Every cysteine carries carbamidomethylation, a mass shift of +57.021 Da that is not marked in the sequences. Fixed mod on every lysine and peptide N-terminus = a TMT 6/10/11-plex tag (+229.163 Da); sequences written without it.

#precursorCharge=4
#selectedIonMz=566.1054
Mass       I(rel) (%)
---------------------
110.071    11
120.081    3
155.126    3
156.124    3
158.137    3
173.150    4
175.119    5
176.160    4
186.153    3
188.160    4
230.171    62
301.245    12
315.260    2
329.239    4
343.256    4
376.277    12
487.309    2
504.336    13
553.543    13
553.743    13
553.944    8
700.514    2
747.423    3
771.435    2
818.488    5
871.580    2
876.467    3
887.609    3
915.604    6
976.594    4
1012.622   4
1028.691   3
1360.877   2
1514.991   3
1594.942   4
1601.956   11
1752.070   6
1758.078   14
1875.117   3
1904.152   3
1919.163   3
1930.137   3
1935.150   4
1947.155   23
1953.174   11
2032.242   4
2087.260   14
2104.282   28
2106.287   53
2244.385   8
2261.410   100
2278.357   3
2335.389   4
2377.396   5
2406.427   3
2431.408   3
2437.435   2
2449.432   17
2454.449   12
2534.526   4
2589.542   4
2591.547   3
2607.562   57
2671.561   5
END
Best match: IKSQLKEQDQK, good, 90%
PTMs: only the fixed ones | Error: -0.0 ppm | Explained intensity: 37% | Cleavages seen: 8 of 10 | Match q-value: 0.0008 | Protein match: LIM domain only protein 7 (LMO7, Q8WWI1) | Position in protein: 727-737 | Organism: Homo sapiens
Labelled peaks:
230.171 cleaved tag
315.260 a1+
343.256 b1+
376.277 y1+
487.309 y2-NH3+
504.336 y2+
700.514 b2+
747.423 y4+
876.467 y5+
887.609 a4+
915.604 b4+
1028.691 b5+
1514.991 b7+
1758.078 b9+
1919.163 y10+
2261.410 precursor+

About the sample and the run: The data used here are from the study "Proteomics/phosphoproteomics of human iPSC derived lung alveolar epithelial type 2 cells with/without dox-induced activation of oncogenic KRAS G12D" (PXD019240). This one is from Homo sapiens. Sample details: strain: iPSC line with NKX2-1 GFP and SFTPC tdTomato reporters; material: iPSC-derived alveolar epithelial type 2 cells; genotype: doxycycline-inducible KRAS G12D in AAVS1; extract: whole proteome; tmt mix: doxycycline vs vehicle. The digest was prepared with trypsin. Tandem mass spectra were obtained on Q Exactive HF-X. Fragment m/z values are singly charged equivalents where a charge could be assigned, and as recorded otherwise.